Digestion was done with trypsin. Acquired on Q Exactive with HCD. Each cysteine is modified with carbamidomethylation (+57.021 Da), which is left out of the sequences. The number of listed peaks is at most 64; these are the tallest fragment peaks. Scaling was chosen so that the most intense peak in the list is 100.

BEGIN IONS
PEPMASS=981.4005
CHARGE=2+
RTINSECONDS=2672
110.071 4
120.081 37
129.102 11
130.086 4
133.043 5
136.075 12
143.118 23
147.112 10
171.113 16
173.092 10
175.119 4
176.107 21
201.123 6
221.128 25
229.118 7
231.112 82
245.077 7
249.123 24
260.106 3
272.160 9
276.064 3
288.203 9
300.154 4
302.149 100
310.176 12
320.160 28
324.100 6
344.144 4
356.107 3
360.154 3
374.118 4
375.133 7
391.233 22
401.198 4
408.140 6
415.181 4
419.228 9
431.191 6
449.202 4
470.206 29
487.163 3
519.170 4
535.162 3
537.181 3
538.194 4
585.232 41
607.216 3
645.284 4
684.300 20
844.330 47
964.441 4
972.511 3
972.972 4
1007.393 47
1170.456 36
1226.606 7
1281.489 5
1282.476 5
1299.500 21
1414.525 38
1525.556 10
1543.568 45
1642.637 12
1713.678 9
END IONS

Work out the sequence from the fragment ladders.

At charge 2+, a precursor m/z of 981.4005 gives a neutral mass of 1960.786 Da.

y fragments, read from the C-terminus, starting with one water and one proton (19.018):
y1 147.112: +128.094 = K
y2 310.176: +163.064 = Y
y3 470.206: +160.030 = C(+57.02)
y4 585.232: +115.026 = D
y5 684.300: +99.068 = V
y6 844.330: +160.030 = C(+57.02)
y7 1007.393: +163.063 = Y
y8 1170.456: +163.063 = Y
y9 1299.500: +129.044 = a mass that would fit E
y10 1414.525: +115.025 = D
y11 1543.568: +129.043 = E
y12 1642.637: +99.069 = V
y13 1713.678: +71.041 = A
Delta (MH+ - last y): 248.12 = a gap that may be F + T (this step gives no order)

b series, N-terminal end first, starting from the mass of a proton (1.007):
b2 249.123: +248.116 = a gap that may be F + T (this step gives no order)
b3 320.160: +71.037 = A
b4 419.228: +99.068 = V

The steps fix [248.116]AVED[129.044]YYCVDCYK, where a mass stands for residues that they leave open.

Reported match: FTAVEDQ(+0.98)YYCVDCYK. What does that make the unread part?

248.116: FT, 248.116 by calculation
129.044: Q(+0.98), 129.043 by calculation
Total: 1960.786 Da calculated, 1960.786 Da from the precursor.

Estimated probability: 99%
Matched peaks:
imm F	120.081
y1-H2O	129.102
y1-NH3	130.086
imm C(cam)	133.043
imm Y	136.075
int. AV-CO	143.118
y1	147.112
int. AV	171.113
int. TA	173.092
int. VE-CO	201.123
a2	221.128
int. VE	229.118
b2-H2O	231.112
int. ED	245.077
b2	249.123
int. CV	260.106
int. TAV	272.160
int. DC	276.064
int. AVE	300.154
b3-H2O	302.149
y2	310.176
b3	320.160
int. YC	324.100
int. VED	344.144
int. EDQ(+0.98)-H2O	356.107
int. EDQ(+0.98)	374.118
int. CVD	375.133
a4	391.233
int. DQ(+0.98)Y	408.140
int. AVED	415.181
b4	419.228
y3	470.206
int. YYC	487.163
int. CVDC	535.162
int. EDQ(+0.98)Y	537.181
int. YCVD	538.194
y4	585.232
b6-H2O	645.284
y5	684.300
y6	844.330
y7	1007.393
y8	1170.456
y9-H2O	1281.489
y9-NH3	1282.476
y9	1299.500
y10	1414.525
y11-H2O	1525.556
y11	1543.568
y12	1642.637
y13	1713.678